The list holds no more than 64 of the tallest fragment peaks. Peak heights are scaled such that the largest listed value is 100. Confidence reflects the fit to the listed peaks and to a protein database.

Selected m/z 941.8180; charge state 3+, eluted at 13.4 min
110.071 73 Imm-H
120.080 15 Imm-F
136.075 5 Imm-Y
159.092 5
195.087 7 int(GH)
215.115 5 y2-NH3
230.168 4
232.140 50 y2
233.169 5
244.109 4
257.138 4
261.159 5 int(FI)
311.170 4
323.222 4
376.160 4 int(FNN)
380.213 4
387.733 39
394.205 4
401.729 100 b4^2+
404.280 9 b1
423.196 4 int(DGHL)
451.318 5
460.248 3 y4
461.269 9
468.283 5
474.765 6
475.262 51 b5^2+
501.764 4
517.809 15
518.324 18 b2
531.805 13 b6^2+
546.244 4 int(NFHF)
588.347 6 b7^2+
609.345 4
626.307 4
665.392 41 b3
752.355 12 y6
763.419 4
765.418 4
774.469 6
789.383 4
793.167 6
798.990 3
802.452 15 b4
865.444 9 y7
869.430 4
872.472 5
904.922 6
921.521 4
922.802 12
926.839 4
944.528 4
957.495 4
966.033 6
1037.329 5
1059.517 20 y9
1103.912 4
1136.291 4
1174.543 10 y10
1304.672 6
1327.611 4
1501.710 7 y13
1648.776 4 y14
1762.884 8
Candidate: [TMTpro]-VNFHFILFNNVDGHLYELDGR (prob. 99%)
Modifications: a TMTpro tag on the N-terminus; Share of listed intensity explained: 68%; Bond coverage: 14 of 20; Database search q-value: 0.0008; From protein: Ubiquitin carboxyl-terminal hydrolase isozyme L1 (UCHL1, P09936); Neutral mass: 2822.432 Da; Residues the ladder does not order: N9-V11, G13-H14, Y16-E17, L18-D19, G20-R21

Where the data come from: The biological material was derived from Homo sapiens. Enzyme: trypsin. The spectra come from Orbitrap Astral, and fragmentation was by HCD.